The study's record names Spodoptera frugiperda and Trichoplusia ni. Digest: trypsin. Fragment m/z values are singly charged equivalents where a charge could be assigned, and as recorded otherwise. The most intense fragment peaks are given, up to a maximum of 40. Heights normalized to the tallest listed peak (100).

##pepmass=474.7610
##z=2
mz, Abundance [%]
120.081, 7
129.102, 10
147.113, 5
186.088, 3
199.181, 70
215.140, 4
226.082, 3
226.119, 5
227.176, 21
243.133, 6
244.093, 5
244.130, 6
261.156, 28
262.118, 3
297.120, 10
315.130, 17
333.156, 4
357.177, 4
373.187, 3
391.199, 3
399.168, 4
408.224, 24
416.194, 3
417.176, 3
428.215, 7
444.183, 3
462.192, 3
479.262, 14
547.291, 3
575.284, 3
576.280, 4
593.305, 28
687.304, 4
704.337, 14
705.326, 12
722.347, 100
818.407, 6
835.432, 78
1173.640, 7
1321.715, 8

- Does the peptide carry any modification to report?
  No modifications to list.

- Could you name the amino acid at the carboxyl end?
  Residue: lysine (K).

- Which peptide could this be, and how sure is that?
  ILENAFNK
Posterior probability: 0.99
Other candidates: none in contention

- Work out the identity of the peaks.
  120.081 is imm. F, 129.102 is y1-H2O, 147.113 is y1, 186.088 is internal-NA, 199.181 is a2, 215.140 is internal-LE-CO, 226.082 is internal-EN-H2O, 227.176 is b2, 243.133 is internal-LE, 244.093 is internal-EN, 244.130 is y2-NH3, 261.156 is y2, 262.118 is internal-FN, 297.120 is internal-ENA-H2O, 315.130 is internal-ENA, 333.156 is internal-NAF, 357.177 is internal-LEN, 391.199 is y3-NH3, 408.224 is y3, 428.215 is internal-LENA, 479.262 is y4, 576.280 is y5-NH3, 593.305 is y5, 704.337 is y6-H2O, 705.326 is y6-NH3, 722.347 is y6, 818.407 is y7-NH3, 835.432 is y7

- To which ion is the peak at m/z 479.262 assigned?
  The ion at m/z 479.262 is y4, corresponding to the last 4 residues (AFNK), charge 1+.